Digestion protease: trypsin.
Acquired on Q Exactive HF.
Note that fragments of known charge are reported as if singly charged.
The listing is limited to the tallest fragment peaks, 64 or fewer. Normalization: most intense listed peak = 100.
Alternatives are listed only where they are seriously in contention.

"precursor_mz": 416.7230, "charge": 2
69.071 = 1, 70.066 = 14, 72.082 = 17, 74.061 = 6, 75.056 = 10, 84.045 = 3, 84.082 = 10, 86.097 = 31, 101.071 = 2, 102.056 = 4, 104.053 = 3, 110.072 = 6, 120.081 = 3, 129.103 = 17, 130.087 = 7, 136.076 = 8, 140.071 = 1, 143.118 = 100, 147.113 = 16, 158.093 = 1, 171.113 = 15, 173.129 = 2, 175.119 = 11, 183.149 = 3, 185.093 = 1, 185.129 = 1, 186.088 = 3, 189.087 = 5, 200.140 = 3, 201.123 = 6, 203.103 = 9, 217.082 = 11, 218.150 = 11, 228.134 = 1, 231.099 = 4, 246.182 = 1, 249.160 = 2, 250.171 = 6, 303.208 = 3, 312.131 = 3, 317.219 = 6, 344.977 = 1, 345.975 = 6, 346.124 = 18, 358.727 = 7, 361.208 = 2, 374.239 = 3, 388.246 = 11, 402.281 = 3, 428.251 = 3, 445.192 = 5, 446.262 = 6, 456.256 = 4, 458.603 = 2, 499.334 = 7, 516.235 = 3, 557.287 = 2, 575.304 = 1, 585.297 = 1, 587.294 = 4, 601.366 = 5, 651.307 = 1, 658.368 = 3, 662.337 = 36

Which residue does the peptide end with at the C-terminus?
Lysine, i.e. K.

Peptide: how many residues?
Residues: 8.

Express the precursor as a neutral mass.
831.431 Da, found by subtracting 1.00728 from the m/z and multiplying the difference by 2.

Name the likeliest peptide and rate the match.
  GISEEVAK: 0.99

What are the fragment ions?
imm(V) at 72.082 | imm(E-H2O) at 84.045 | imm(K-NH3) at 84.082 | imm(L/I) at 86.097 | imm(E) at 102.056 | y1-H2O at 129.103 | y1-NH3 at 130.087 | a2 at 143.118 | y1 at 147.113 | b2 at 171.113 | internal-SE-CO at 189.087 | y2-H2O at 200.140 | y2-NH3 at 201.123 | internal-SE at 217.082 | y2 at 218.150 | y3 at 317.219 | internal-SEE at 346.124 | y4-H2O at 428.251 | internal-SEEV at 445.192 | y4 at 446.262 | b5 at 516.235 | y5 at 575.304 | y6 at 662.337

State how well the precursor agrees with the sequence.
With a calculated m/z of 416.7242, the error comes to -2.8 ppm.

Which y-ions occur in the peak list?
y1, y2, y3, y4, y5 and y6.

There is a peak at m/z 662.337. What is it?
Identity of m/z 662.337: y6 - the last 6 residues (SEEVAK), charge 1+.

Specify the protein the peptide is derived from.
Large ribosomal subunit protein eL24-related N-terminal domain-containing protein (SMACR_02879, A0A8S8ZWC4), residues 62 to 69.